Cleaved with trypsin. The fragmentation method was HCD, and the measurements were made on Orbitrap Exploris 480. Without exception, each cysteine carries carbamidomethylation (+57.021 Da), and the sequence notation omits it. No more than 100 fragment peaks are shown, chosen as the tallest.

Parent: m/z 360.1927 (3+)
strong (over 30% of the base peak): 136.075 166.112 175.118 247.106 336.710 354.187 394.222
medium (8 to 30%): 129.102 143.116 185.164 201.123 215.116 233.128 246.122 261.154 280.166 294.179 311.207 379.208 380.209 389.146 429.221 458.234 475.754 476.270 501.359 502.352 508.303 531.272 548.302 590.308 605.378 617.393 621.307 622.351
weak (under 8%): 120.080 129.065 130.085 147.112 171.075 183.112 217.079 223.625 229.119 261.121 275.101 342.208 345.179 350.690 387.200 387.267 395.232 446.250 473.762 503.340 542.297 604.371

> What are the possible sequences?
QYDLLDRR - 99%

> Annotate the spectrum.
imm. Y: 136.075
y2++: 166.112
y1+: 175.118
int. DL-CO: 201.123
y3++: 223.625
int. DL: 229.119
b2-NH3+: 275.101
y4++: 280.166
y5++: 336.710
parent-H2O+++: 354.187
b3-H2O+: 389.146
y6++: 394.222
y3-NH3+: 429.221
y3+: 446.250
y7++: 475.754
y4-NH3+: 542.297

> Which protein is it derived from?
Inositol hexakisphosphate and diphosphoinositol-pentakisphosphate kinase (F46F11.1, P91309), residues 103 to 110.

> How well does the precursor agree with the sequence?
The theoretical m/z is 360.1928, which gives an error of -0.4 ppm.